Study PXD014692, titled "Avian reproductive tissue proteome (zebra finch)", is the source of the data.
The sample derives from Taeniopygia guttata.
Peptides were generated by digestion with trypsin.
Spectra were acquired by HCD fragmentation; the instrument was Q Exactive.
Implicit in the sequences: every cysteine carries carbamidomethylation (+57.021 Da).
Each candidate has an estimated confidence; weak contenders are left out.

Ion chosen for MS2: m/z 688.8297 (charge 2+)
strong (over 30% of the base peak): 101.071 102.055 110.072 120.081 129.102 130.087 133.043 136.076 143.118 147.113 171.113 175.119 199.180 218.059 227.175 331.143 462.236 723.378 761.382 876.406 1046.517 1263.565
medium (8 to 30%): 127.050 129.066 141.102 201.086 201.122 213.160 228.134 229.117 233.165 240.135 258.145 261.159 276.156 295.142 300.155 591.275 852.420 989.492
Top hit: IGCGLDGLQ[Deamidated]WEK
P(correct): 0.99
Other possibilities: nothing close
Formula: C60H93N15O20S
Monoisotopic mass: 1375.6442 Da
Explained intensity: 51%
Backbone bonds with an ion: 10 of 11
Source protein: ADP-ribose glycohydrolase OARD1 (OARD1, H0YUB7)
Taxon: Taeniopygia guttata
Measured neutral mass: 1375.645 Da
Residues the ladder does not order: G7-L8
Fragment annotation:
imm E	102.055
y1-H2O	129.102
y1-NH3	130.087
imm C(cam)	133.043
a2	143.118
y1	147.113
b2	171.113
y2-H2O	258.145
y2	276.156
int GLQ[Deamidated]	300.155
b3	331.143
y3	462.236
y4	591.275
y6	761.382
y7	876.406
y8	989.492
y9	1046.517
y11	1263.565